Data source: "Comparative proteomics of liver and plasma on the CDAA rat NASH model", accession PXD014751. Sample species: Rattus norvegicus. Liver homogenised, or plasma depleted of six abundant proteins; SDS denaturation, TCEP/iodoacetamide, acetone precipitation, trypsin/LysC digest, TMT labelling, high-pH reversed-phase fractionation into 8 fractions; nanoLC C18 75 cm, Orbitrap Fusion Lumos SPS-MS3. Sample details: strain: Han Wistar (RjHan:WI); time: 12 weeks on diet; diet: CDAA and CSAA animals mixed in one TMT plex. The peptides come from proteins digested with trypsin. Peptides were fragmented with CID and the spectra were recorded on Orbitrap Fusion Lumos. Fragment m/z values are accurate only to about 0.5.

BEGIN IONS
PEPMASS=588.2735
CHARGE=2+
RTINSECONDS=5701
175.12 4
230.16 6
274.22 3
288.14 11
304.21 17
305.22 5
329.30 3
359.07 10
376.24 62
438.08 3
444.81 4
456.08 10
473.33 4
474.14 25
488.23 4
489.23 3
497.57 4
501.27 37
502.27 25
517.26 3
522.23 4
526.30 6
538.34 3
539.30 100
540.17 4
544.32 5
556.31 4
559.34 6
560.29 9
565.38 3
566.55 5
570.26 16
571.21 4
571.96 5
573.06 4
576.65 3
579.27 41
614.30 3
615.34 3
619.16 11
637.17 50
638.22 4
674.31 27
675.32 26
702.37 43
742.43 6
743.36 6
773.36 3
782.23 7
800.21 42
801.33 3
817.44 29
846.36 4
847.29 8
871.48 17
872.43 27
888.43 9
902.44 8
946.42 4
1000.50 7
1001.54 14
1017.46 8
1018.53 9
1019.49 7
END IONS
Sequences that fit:
1. DGDADYYK[TMT6plex] (99%)
Molecular formula: C49[13C]4H75N10[15N]O19 | Theoretical neutral mass: 1174.5345 Da | Precursor error: -1.8 ppm | Share of listed intensity explained: 57% | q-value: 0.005 | Order taken from the database: D1-D3
Peak annotations:
- b3, 288.14
- b4, 359.07
- y1, 376.24
- y5++, 444.81
- b5-H2O, 456.08
- b5, 474.14
- y2, 539.30
- y2 isotope, 540.17
- p-H2O++, 579.27
- b6-H2O, 619.16
- b6, 637.17
- b6 isotope, 638.22
- y3, 702.37
- b7-H2O, 782.23
- b7, 800.21
- b7 isotope, 801.33
- y4, 817.44
- y5-NH3, 871.48
- y5, 888.43